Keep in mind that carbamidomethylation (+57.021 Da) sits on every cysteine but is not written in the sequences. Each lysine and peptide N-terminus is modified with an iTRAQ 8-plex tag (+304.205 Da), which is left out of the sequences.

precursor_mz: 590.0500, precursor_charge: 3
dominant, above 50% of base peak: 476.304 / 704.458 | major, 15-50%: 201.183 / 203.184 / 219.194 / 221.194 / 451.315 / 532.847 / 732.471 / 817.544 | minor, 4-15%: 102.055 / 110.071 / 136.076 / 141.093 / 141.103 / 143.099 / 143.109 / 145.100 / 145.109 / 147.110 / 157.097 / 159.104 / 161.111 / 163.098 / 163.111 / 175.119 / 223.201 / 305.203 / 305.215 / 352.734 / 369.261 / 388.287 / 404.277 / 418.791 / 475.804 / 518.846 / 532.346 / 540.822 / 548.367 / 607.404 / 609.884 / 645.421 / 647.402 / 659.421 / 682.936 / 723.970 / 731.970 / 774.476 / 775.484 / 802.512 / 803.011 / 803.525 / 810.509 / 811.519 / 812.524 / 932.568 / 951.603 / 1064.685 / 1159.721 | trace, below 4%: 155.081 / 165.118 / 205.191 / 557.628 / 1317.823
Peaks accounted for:
* 451.315 = y1
* 607.404 = y3
* 704.458 = y4
* 352.734 = y4++
* 817.544 = y5
* 932.568 = y6
* 682.936 = y7++
* 404.277 = b1
* 418.791 = b2++
* 951.603 = b3
* 476.304 = b3++
* 1064.685 = b4
* 532.847 = b4++
* 609.884 = b6++
* 1317.823 = b7
* 659.421 = b7++
* 155.081 = internal PG
* 157.097 = internal GV
* 305.215 = whole tag
Candidates:
* VKDLPGVK: 0.99
Elemental formula: C60[13C]21H142N19[15N]3O20
Monoisotopic mass: 1767.1386 Da
Precursor mass error: -5.9 ppm
Matched intensity: 46%
Neutral mass: 1767.128 Da

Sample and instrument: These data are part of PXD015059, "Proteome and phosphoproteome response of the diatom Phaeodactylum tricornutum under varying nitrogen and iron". Sample organism: Phaeodactylum tricornutum. The sample: material: cells; fraction: fraction 1. Instrument: LTQ Orbitrap Velos.